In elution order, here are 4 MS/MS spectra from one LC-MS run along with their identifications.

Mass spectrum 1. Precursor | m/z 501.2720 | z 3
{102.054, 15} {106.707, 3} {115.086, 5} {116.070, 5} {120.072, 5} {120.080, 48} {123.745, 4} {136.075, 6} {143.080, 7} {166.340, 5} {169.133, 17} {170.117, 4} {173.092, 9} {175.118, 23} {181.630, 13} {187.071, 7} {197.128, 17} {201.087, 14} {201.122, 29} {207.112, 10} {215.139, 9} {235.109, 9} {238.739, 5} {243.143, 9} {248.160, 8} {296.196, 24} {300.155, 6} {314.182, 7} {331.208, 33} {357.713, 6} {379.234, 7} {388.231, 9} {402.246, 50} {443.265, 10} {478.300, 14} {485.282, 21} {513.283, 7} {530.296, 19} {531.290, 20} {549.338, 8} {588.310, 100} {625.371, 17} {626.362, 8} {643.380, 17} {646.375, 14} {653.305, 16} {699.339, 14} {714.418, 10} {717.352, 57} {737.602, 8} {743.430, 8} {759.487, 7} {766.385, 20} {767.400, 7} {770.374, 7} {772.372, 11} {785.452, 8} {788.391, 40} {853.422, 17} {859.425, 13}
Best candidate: PVVFSLAAEGEAGVR 0.99
Calculated monoisotopic mass: 1500.7936 Da | Intensity explained: 71% | Backbone bonds with an ion: 12 of 14
Peak identities: 175.12 y1, 331.21 y3, 402.25 y4, 531.29 y5, 588.31 y6, 717.35 y7, 788.39 y8, 859.43 y9, 197.13 b2, 296.20 b3, 443.27 b4, 530.30 b5, 643.38 b6, 714.42 b7, 785.45 b8, 314.18 y3-NH3, 699.34 y7-H2O, 770.37 y8-H2O, 625.37 b6-H2O, 169.13 a2, 115.09 int AA-CO, 143.08 int AA, 173.09 int AE-CO, 187.07 int EG, 201.09 int AE, 201.12 int SL, 207.11 int FS-CO, 235.11 int FS, 102.05 immonium E, 120.08 immonium F

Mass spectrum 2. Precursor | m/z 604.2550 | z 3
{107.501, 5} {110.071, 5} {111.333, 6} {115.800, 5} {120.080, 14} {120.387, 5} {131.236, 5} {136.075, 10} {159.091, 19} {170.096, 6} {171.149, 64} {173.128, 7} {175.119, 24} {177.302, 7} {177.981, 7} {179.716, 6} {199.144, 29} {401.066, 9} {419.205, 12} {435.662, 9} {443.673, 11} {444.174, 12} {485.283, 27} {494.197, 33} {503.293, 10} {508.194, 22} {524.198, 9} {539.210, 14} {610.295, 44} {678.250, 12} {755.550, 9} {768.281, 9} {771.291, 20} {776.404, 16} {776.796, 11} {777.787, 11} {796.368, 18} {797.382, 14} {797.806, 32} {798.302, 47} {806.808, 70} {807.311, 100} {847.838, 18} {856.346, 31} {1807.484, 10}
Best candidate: VVAWYDNEWGYSQR + a calcium ion in place of two protons (+37.947 Da) (site open) 0.90
Peak identities: 175.12 y1, 610.30 y5, 796.37 y6, 539.21 y8^2, 678.25 y10^2, 771.29 y11^2, 806.81 y12^2, 856.35 y13^2, 199.14 b2, 797.81 y12-H2O^2, 798.30 y12-NH3^2, 847.84 y13-NH3^2, 171.15 a2, 136.08 immonium Y, 159.09 immonium W, 807.31 y12^2 iso1

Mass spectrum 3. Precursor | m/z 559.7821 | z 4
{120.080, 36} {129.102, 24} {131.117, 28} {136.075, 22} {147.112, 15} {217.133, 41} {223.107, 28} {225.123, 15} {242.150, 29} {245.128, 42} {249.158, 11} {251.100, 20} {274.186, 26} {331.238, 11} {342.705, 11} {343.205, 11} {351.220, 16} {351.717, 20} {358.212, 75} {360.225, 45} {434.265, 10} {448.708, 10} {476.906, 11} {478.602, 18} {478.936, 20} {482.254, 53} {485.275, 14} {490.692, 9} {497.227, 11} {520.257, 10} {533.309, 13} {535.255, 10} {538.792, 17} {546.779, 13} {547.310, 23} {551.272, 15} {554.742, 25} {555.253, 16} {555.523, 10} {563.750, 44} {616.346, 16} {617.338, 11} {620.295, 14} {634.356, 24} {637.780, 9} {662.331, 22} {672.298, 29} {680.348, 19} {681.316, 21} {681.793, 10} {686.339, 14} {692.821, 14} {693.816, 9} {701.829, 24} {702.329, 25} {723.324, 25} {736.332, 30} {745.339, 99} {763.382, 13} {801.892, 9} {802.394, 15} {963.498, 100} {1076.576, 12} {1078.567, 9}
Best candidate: KKFETLSYLPDLTDSELAK, carrying a calcium ion in place of two protons (+37.947 Da) at an undetermined site 0.90
Peak identities: 147.11 y1, 331.24 y3, 547.31 y5, 662.33 y6, 763.38 y7, 563.75 y10^2, 620.30 y11^2, 701.83 y12^2, 745.34 y13^2, 801.89 y14^2, 129.10 b2^2, 533.31 b4, 634.36 b5, 554.74 y10-H2O^2, 692.82 y12-H2O^2, 736.33 y13-H2O^2, 616.35 b5-H2O, 617.34 b5-NH3, 555.52 precursor-NH3^4, 120.08 immonium F, 136.08 immonium Y, 702.33 y12^2 iso1, 802.39 y14^2 iso1

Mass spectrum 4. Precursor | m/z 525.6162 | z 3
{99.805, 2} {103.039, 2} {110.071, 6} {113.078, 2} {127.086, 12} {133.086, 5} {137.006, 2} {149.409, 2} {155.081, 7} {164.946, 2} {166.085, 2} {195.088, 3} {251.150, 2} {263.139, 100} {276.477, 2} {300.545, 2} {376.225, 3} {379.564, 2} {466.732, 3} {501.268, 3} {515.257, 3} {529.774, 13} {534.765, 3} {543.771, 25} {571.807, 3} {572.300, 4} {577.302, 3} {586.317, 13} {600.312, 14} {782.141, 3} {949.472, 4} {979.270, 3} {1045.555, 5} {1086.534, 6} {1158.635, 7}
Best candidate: GPSSEALHLGHLIPF 0.85
Calculated monoisotopic mass: 1573.8253 Da | Intensity explained: 68% | Backbone bonds with an ion: 6 of 14
Peak identities: 166.09 y1, 263.14 y2, 376.23 y3, 155.08 b2, 949.47 b10, 1086.53 b11, 543.77 b11^2, 600.31 b12^2, 534.77 b11-H2O^2, 127.09 a2, 195.09 int GH, 251.15 int LH, 110.07 immonium H

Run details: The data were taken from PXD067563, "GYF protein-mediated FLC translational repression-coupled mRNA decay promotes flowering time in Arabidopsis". The sample analysed here came from Arabidopsis thaliana. Digested with trypsin. Instrument = Orbitrap Eclipse; fragmentation = HCD.